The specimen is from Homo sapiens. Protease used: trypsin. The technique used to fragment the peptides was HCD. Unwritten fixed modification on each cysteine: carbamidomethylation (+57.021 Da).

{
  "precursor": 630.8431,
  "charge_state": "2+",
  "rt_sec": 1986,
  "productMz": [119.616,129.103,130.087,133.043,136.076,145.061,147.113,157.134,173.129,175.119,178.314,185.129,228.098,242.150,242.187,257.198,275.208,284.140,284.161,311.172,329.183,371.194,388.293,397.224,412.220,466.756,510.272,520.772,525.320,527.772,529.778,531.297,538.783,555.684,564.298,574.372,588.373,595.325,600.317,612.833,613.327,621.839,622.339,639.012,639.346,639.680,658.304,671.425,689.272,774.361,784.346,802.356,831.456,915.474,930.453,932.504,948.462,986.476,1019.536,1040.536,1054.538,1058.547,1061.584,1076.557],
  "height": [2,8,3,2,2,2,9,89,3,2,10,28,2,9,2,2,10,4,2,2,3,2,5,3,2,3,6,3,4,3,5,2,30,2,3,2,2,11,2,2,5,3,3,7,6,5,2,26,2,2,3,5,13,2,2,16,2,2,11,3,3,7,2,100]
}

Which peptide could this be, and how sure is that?
AIGSTCPWLKK
Estimated confidence: secure, 99%

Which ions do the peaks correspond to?
1076.557: y(9)+, 157.134: a(2)+, 538.783: y(9)++, 185.129: b(2)+, 671.425: y(5)+, 932.504: y(7)+, 831.456: y(6)+, 1019.536: y(8)+, 595.325: y(10)++, 275.208: y(2)+, 147.113: y(1)+, 242.150: b(3)+, 129.103: y(1)-H2O+, 1058.547: y(9)-H2O+, 510.272: y(8)++, 388.293: y(3)+, 529.778: y(9)-H2O++, 525.320: internal PWLK, 284.140: internal PW, 397.224: internal PWL, 130.087: y(1)-NH3+, 329.183: b(4)+, 466.756: y(7)++, 622.339: p-H2O++ isotope, 621.839: p-H2O++, 242.187: internal LK, 311.172: b(4)-H2O+, 574.372: y(4)+, 257.198: y(2)-H2O+, 133.043: imm C(cam), 412.220: b(5)-H2O+, 915.474: y(7)-NH3+, 145.061: internal GS, 986.476: b(9)+

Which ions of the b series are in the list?
b2, b3, b4 and b9.